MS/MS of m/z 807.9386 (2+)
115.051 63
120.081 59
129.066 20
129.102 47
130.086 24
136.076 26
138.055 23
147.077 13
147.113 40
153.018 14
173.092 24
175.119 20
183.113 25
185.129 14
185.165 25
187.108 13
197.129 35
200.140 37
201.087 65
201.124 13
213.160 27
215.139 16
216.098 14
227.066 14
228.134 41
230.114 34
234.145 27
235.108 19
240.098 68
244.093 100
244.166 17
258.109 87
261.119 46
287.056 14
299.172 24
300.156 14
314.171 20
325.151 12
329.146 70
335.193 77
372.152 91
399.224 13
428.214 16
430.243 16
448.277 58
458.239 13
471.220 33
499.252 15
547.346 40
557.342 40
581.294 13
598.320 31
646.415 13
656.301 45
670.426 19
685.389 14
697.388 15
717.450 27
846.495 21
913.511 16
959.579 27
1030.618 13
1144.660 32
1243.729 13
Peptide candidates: {"[+43.0058]-AEQVNALEAVVITSK": "90%"}
Share of listed intensity explained: 45%; Backbone bonds with an ion: 14 of 14; Protein: Large ribosomal subunit protein bL9 (rplI, A0A191W131); Protein positions: 69-83; Taxon: Vibrio anguillarum; Measured neutral mass: 1613.863 Da; Order taken from the database: none
Peak labels:
115.051,b1
129.102,y1-H2O
130.086,y1-NH3
147.113,y1
216.098,a2
234.145,y2
244.093,b2
299.172,int NAL
300.156,int EAV
314.171,int ALE
335.193,y3
372.152,b3
399.224,int EAVV
428.214,int NALE
448.277,y4
471.220,b4
547.346,y5
646.415,y6
656.301,b6
717.450,y7
846.495,y8
959.579,y9
1030.618,y10
1144.660,y11
1243.729,y12

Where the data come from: Taxonomy: Vibrio anguillarum. Proteins were subjected to digestion with trypsin. The fragmentation method was HCD, and the measurements were made on Q Exactive.